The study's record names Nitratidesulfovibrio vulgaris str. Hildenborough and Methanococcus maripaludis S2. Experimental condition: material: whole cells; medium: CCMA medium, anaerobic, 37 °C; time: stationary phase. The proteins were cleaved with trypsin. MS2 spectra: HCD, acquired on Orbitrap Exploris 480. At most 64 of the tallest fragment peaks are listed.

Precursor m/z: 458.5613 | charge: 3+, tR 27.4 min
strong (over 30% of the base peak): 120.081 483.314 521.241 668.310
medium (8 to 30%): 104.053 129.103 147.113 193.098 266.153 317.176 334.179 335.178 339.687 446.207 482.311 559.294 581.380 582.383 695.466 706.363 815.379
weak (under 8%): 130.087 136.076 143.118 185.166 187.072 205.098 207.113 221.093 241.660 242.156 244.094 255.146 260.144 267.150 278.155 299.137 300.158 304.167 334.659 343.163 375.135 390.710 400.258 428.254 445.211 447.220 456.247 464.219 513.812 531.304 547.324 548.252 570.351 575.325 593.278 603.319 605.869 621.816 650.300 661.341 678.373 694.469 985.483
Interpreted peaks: Imm-M at 104.053, Imm-F at 120.081, y1-H2O at 129.103, y1-NH3 at 130.087, y1 at 147.113, internal-EG at 187.072, internal-FG at 205.098, internal-GEG at 244.094, b2 at 260.144, y2 at 278.155, internal-EGI at 300.158, y6²⁺ at 334.659, y3 at 335.178, internal-GEGM at 375.135, internal-KEGI at 428.254, b4 at 446.207, b8-NH3²⁺ at 447.220, y4 at 464.219, y5 at 521.241, b5 at 559.294, y11²⁺ at 621.816, y6-H2O at 650.300, y6 at 668.310, b6 at 706.363, y7 at 815.379, y9 at 985.483
Hits:
1. MKEGIFFGEGMK (prob. 99%)
PTMs: none
Molecular formula: C62H96N14O17S2
Backbone bonds with an ion: 11 of 11
Taxon: Methanococcus maripaludis
Precursor neutral mass: 1372.662 Da
Likely co-fragmented peptide: GYIVPLPR, charge 2, m/z 457.78; its peaks: b2 at 221.093, b3 at 334.179, y4 at 482.311, y5 at 581.380, y6 at 694.469